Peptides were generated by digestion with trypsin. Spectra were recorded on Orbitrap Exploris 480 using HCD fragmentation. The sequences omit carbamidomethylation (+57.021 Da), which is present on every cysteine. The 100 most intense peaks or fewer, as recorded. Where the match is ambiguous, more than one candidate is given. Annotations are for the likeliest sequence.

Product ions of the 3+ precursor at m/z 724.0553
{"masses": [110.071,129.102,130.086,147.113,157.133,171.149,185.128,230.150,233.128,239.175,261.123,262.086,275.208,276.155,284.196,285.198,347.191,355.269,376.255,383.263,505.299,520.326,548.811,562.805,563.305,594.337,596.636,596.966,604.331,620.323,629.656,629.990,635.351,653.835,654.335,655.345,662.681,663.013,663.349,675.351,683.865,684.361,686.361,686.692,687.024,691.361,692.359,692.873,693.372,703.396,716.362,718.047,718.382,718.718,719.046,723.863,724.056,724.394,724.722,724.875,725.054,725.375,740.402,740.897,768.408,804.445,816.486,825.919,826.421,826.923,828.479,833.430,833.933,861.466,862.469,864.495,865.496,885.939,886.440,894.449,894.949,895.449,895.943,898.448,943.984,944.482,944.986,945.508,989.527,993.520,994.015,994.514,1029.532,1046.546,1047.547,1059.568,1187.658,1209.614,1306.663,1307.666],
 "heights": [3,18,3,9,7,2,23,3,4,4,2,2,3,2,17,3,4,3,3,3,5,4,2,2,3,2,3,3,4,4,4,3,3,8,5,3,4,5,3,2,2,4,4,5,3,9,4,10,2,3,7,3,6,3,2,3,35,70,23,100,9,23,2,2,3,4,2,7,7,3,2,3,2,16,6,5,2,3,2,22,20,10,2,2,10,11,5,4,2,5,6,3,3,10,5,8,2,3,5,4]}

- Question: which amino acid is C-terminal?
  Lysine, written K.

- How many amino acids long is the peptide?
  A total of 20 residues.

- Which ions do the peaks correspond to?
  immonium H = 110.071; y1-H2O = 129.102; y1-NH3 = 130.086; y1 = 147.113; a2 = 157.133; b2 = 185.128; internal-KT = 230.150; internal-PY-CO = 233.128; internal-PY = 261.123; y2 = 275.208; b3 = 284.196; b3 isotope = 285.198; a4 = 355.269; y3 = 376.255; b4 = 383.263; y4 = 505.299; b5 = 520.326; b10(2+) = 562.805; b10(2+) isotope = 563.305; y5 = 620.323; y17(3+) = 629.656; y17(3+) isotope = 629.990; b6 = 635.351; y12(2+) = 653.835; y12(2+) isotope = 654.335; y18(3+) = 662.681; y18(3+) isotope = 663.013; y18(3+) 2nd isotope = 663.349; b13-NH3(2+) = 675.351; b13(2+) = 683.865; b13(2+) isotope = 684.361; y19(3+) = 686.361; y19(3+) isotope = 686.692; y19(3+) 2nd isotope = 687.024; y6 = 691.361; y6 isotope = 692.359; prec-H2O(3+) = 718.047; prec-NH3(3+) = 718.382; prec-NH3(3+) isotope = 718.718; prec-NH3(3+) 2nd isotope = 719.046; prec(3+) = 724.056; prec(3+) isotope = 724.394; prec(3+) 2nd isotope = 724.722; prec(3+) 3rd isotope = 725.054; b14(2+) = 740.402; b14(2+) isotope = 740.897; y14(2+) = 768.408; y7 = 804.445; y15(2+) = 825.919; y15(2+) isotope = 826.421; y15(2+) 2nd isotope = 826.923; b16(2+) = 833.430; b16(2+) isotope = 833.933; y8 = 861.466; y8 isotope = 862.469; b8 = 864.495; b8 isotope = 865.496; y16-NH3(2+) = 885.939; y16-NH3(2+) isotope = 886.440; y16(2+) = 894.449; y16(2+) isotope = 894.949; y16(2+) 2nd isotope = 895.449; y16(2+) 3rd isotope = 895.943; y17(2+) = 943.984; y17(2+) isotope = 944.482; y17(2+) 2nd isotope = 944.986; y9 = 989.527; y18(2+) = 993.520; y18(2+) isotope = 994.015; y18(2+) 2nd isotope = 994.514; y10-NH3 = 1029.532; y10 = 1046.546; y10 isotope = 1047.547; y11 = 1209.614; y12 = 1306.663; y12 isotope = 1307.666

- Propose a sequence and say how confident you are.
  IAVVHDKTPYGQGLADETKK
Posterior probability: 99%
Probably mixed in: M[Oxidation]NKNELVSAVAEK (2+, m/z 724.88): b2 = 262.086; y2 = 276.155; y3 = 347.191; y6 = 604.331; y7 = 703.396; y8 = 816.486; y10 = 1059.568; y11 = 1187.658